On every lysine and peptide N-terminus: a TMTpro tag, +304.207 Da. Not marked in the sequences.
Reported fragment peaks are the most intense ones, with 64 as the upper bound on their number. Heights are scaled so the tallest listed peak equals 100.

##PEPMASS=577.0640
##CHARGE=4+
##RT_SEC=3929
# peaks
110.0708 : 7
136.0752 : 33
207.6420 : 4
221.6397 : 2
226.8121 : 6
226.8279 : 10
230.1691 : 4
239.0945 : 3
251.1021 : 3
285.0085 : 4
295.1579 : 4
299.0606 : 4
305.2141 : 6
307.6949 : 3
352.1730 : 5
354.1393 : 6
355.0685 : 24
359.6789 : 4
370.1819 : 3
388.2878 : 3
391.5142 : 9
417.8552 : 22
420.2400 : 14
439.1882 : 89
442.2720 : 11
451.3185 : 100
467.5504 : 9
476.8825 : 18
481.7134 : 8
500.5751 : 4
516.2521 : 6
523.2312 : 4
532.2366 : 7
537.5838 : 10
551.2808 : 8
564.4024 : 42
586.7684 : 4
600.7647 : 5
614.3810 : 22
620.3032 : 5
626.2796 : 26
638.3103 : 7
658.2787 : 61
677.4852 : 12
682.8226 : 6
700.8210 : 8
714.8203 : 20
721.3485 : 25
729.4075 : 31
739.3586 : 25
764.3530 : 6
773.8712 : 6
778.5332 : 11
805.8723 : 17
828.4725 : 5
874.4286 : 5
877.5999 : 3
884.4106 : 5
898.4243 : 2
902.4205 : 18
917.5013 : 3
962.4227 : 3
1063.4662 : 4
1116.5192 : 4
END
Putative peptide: HM[Oxidation]EEDTHDLVTLIK (prob. 99%)
Modifications: oxidation on M2
Formula: C88[13C]14H167N21[15N]4O32S
Cleavages seen: 12 of 13
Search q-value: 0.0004
From protein: RNA polymerase sigma-54 factor (rpoN, Q6MPK9)
Protein positions: 207-220
Species: Bdellovibrio bacteriovorus
Annotated peaks:
| m/z | ion |
|---|---|
| 451.32 | y1 |
| 439.19 | b8(3+) |
| 658.28 | b8(2+) |
| 564.40 | y2 |
| 714.82 | b9(2+) |
| 476.88 | b9(3+) |
| 805.87 | b11-H2O(2+) |
| 677.49 | y3 |
| 778.53 | y4 |
| 442.27 | b1 |
| 481.71 | b5(2+) |
| 110.07 | Imm-H |
| 532.24 | b6(2+) |
| 764.35 | b10(2+) |
| 305.21 | cleaved tag |
| 354.14 | int DTH |
| 600.76 | b7(2+) |
| 1063.47 | b6 |
| 295.16 | b2(2+) |
| 523.23 | b6-H2O(2+) |
| 359.68 | b3(2+) |
| 877.60 | y5 |
| 962.42 | b5 |
| 898.42 | b5-CH4SO |
| 221.64 | b1(2+) |

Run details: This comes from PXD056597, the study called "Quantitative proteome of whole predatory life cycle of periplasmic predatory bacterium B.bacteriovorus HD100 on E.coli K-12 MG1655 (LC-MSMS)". The sample was prepared from Bdellovibrio bacteriovorus HD100. Enzyme used for proteolysis: trypsin. What were the spectra measured on? Orbitrap Fusion Lumos.